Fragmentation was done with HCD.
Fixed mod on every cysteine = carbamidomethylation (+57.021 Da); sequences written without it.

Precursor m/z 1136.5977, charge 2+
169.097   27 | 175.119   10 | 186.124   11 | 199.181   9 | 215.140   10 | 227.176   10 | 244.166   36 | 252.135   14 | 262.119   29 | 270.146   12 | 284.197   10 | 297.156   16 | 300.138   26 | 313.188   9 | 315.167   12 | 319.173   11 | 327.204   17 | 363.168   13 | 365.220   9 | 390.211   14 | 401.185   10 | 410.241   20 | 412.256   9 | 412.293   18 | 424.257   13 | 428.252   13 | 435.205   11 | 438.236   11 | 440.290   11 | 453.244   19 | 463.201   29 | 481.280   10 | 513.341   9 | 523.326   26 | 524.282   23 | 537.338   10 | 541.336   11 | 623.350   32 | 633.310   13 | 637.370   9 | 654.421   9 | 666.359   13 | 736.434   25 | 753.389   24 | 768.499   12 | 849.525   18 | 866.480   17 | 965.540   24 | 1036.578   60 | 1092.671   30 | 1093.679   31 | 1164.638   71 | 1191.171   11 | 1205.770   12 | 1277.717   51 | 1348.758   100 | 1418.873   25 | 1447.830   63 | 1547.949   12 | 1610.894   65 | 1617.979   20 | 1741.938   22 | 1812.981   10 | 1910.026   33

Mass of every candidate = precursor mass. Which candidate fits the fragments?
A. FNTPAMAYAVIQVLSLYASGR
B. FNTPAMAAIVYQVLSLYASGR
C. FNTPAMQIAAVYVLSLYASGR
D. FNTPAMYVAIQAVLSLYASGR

The peptide is FNTPAMYVAIQAVLSLYASGR (D).

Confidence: 0.99
Marked peaks:
mz,ion
175.119,y1
319.173,y3
390.211,y4
666.359,y6
753.389,y7
866.480,y8
965.540,y9
1036.578,y10
1164.638,y11
1277.717,y12
1348.758,y13
1447.830,y14
1610.894,y15
1741.938,y16
1812.981,y17
1910.026,y18
262.119,b2
363.168,b3
169.097,internal PA
252.135,internal TPA-H2O
270.146,internal TPA
284.197,internal VAI
300.138,internal PAM
313.188,internal AIQ
401.185,internal TPAM
412.256,internal VAIQ
463.201,internal PAMY
633.310,internal PAMYVA